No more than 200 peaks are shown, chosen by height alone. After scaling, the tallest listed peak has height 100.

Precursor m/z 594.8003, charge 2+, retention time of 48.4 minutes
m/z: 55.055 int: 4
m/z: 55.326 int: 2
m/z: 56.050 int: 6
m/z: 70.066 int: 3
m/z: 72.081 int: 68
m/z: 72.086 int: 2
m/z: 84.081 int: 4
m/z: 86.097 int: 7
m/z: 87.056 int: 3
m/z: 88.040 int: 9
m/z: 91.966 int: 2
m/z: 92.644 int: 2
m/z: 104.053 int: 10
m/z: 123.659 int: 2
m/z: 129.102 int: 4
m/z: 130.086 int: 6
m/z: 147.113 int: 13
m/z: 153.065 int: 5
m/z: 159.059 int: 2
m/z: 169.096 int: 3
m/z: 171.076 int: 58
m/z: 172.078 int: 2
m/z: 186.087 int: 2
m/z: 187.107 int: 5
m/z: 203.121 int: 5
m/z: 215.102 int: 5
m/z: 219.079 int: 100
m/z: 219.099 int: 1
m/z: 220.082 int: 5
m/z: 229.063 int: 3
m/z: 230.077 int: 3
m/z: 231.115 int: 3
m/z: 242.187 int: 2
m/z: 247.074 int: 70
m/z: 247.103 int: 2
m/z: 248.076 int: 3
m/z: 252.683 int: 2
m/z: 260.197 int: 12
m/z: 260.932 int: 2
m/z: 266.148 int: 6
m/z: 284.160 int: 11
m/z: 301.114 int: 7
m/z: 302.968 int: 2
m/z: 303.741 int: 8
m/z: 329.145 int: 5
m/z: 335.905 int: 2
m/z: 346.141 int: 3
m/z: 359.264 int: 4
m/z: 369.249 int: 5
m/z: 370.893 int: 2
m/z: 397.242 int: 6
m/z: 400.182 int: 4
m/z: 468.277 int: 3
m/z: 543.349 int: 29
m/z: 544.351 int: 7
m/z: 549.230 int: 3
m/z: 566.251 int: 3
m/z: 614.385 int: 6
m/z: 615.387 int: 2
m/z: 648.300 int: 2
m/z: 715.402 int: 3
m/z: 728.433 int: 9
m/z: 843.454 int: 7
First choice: DMVDNAPSVIK, probability 99%
Formula: C50H85N13O18S
Calculated mass: 1187.5856 Da
Mass error: +0.4 ppm
Neutral mass: 1187.586 Da
Order not fixed by the main ion series: D1-M2, P7-S8
Fragment annotation:
m/z 147.113: y1
m/z 260.197: y2
m/z 359.264: y3
m/z 543.349: y5
m/z 614.385: y6
m/z 728.433: y7
m/z 843.454: y8
m/z 247.074: b2
m/z 346.141: b3
m/z 129.102: y1-H2O
m/z 130.086: y1-NH3
m/z 242.187: y2-H2O
m/z 229.063: b2-H2O
m/z 88.040: a1
m/z 219.079: a2
m/z 169.096: int(AP)
m/z 186.087: int(NA)
m/z 187.107: int(SV)
m/z 203.121: int(MV-CO)
m/z 215.102: int(VD)
m/z 230.077: int(DN)
m/z 231.115: int(MV)
m/z 266.148: int(PSV-H2O)
m/z 284.160: int(PSV)
m/z 301.114: int(DNA)
m/z 329.145: int(VDN)
m/z 397.242: int(PSVI)
m/z 400.182: int(VDNA)
m/z 70.066: immonium P
m/z 72.081: immonium V
m/z 84.081: immonium K-NH3
m/z 86.097: immonium L/I
m/z 87.056: immonium N
m/z 104.053: immonium M
m/z 220.082: a2 13C
m/z 248.076: b2 13C
m/z 544.351: y5 13C
m/z 615.387: y6 13C

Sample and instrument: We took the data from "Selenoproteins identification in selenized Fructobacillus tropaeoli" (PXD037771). The sample analysed here came from Fructobacillus tropaeoli. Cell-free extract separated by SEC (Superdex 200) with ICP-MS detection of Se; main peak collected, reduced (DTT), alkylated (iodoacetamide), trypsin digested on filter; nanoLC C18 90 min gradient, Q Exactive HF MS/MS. Experimental condition: strain: CRL 2034; material: cell-free extract; medium: MRSf; time: 24 h growth; extract: size-exclusion chromatography selenium peak fraction, trypsin digest. The peptides result from digestion with trypsin. Fragmentation: HCD; instrument: Q Exactive HF.